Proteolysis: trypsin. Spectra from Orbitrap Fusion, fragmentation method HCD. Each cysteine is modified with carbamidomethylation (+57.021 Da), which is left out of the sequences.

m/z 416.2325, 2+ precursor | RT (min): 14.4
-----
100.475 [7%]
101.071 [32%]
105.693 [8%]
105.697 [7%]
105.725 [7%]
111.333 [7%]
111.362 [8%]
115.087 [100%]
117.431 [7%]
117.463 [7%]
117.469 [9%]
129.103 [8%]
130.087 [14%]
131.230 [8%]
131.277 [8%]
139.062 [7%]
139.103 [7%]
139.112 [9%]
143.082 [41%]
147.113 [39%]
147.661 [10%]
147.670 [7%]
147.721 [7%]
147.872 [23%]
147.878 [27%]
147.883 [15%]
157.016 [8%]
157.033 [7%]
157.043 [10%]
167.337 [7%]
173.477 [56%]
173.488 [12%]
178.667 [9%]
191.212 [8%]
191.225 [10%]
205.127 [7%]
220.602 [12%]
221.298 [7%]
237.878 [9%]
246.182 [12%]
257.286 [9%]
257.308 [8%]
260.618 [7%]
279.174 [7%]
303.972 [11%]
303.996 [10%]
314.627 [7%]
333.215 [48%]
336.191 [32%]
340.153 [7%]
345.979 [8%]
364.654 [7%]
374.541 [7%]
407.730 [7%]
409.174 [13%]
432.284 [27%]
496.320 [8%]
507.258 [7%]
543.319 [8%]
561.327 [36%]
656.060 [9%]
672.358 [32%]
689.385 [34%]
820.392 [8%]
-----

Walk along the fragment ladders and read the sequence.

The precursor appears at m/z 416.2325 with charge 2+; its neutral mass is 830.450 Da.

For the y series, read from the C-terminus and start from water plus a proton (19.018):
y1 147.113: +128.095 = K
y2 246.182: +99.069 = V
y3 333.215: +87.033 = S
y4 432.284: +99.069 = V
y5 561.327: +129.043 = E
y6 689.385: +128.058 = Q
From the last y ion to the intact peptide (MH+): 142.07 = a mass that would fit A + A

Putting the steps together: [142.07]QEVSVK. This is not a full sequence.

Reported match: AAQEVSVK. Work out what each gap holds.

142.07 = AA (calculated 142.074)
Peptide mass: 830.450 Da (calculated).

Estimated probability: 0.99
Peak labels: y1 = 147.11, y2 = 246.18, y3 = 333.22, y4 = 432.28, y5 = 561.33, y6 = 689.39, b2 = 143.08, y1-H2O = 129.10, y1-NH3 = 130.09, y5-H2O = 543.32, y6-NH3 = 672.36, y6-H2O²⁺ = 336.19, a2 = 115.09, Q immonium = 101.07